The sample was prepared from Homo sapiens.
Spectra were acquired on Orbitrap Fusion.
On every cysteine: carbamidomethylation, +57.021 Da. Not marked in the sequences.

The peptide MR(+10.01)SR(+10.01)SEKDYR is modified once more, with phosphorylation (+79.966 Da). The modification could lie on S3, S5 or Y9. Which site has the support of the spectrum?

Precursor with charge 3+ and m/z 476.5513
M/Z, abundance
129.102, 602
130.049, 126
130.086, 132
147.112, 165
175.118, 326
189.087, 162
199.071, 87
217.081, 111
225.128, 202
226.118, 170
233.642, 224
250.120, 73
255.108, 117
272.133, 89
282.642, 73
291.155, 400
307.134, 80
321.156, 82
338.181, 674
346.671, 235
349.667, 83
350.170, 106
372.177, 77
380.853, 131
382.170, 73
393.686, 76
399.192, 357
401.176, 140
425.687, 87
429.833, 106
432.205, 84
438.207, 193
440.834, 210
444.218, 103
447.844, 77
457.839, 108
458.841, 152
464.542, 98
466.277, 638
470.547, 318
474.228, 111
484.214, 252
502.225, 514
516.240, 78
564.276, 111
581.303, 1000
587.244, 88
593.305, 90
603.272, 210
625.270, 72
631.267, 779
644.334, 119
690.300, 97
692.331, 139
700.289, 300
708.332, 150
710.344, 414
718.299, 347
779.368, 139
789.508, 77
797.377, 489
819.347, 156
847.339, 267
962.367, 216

When tested against y6 2+ at 399.192, b4 at 631.267 and y6 at 797.377, the placement at S3 holds and the placement at S5 does not. When tested against y2 at 338.181, y4 at 581.303 and b4 at 631.267, the placement at S3 holds and the placement at Y9 does not. S3 is the modified position, so the peptide reads MR(+10.01)S(+79.97)R(+10.01)SEKDYR.

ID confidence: probable
Alternatives: MR(+10.01)SR(+10.01)S(+79.97)EKDYR (unlikely)
Labelled peaks for the first candidate: 175.118: y1; 189.087: int. SE-CO; 199.071: int. SE-H2O; 217.081: int. SE; 282.642: y4-NH3 2+; 291.155: y4 2+; 307.134: b4-H2O 2+; 321.156: y2-NH3; 338.181: y2; 346.671: y5-H2O 2+; 399.192: y6 2+; 470.547: prec-H2O 3+; 564.276: y4-NH3; 581.303: y4; 603.272: a4; 631.267: b4; 690.300: a5; 692.331: y5-H2O; 700.289: b5-H2O; 710.344: y5; 718.299: b5; 779.368: y6-H2O; 797.377: y6; 819.347: a6; 847.339: b6